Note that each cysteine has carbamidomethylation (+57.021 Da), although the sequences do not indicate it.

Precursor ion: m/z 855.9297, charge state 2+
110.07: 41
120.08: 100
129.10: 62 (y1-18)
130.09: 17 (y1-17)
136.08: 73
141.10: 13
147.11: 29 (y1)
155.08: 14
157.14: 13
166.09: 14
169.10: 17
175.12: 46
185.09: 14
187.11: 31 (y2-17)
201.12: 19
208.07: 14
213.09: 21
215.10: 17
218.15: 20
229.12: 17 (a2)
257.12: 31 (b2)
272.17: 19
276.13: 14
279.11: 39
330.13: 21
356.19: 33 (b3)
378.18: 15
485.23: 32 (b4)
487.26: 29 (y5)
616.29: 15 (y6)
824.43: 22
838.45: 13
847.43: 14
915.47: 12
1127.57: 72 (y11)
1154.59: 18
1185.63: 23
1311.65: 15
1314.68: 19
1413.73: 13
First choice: (ac)-VDVEVPDVSLEGPEGK (high, 85%)
Mods: acetylation on the N-terminus; Error: +5.2 ppm; Explained intensity: 35%; Backbone bonds with an ion: 7 of 15; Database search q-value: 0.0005; Species: Homo sapiens; Precursor neutral mass: 1709.845 Da; Order not shown by the fragments: V1-D2, P6-L10, G12-G15

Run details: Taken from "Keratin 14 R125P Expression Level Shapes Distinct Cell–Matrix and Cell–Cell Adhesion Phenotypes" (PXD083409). Taxon: Homo sapiens. Sample conditions: material: integrin adhesion complexes from keratinocytes; time: 72 h culture; extract: DTBP-crosslinked integrin adhesion complex isolation, in-gel trypsin digestion. The protein sample was treated with trypsin for digestion. Spectrometer: Q Exactive HF.